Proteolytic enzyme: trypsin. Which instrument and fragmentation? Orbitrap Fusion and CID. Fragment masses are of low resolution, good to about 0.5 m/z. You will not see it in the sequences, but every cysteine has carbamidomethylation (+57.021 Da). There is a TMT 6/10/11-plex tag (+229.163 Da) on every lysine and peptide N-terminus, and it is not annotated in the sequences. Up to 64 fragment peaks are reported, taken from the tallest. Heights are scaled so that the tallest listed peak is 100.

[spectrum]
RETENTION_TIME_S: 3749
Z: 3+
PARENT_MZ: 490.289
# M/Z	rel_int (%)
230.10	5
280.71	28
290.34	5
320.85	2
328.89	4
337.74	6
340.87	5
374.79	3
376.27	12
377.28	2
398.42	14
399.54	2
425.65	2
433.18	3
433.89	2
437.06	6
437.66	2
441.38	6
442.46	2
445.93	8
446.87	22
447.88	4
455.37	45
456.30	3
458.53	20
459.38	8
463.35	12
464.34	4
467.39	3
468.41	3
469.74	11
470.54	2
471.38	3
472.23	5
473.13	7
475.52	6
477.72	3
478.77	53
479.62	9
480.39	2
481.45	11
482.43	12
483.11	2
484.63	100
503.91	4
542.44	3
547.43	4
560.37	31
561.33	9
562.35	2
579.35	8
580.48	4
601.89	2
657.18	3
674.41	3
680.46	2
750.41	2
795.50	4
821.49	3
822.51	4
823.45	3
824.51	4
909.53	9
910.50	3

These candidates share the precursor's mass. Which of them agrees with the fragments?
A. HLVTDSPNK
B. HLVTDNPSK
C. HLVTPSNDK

Pick B, HLVTDNPSK.

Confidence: confident, 99%
Ion assignments:
ion	m/z
y3++	280.71
y4++	337.74
y1+	376.27
y1+ iso1	377.28
b5++	398.42
y6++	445.93
b6++	455.37
y2+	463.35
y2+ iso1	464.34
precursor-H2O+++	484.63
b7++	503.91
b8++	547.43
y3+	560.37
b3+	579.35
y4+	674.41
b4+	680.46
b5+	795.50
b6+	909.53
b6+ iso1	910.50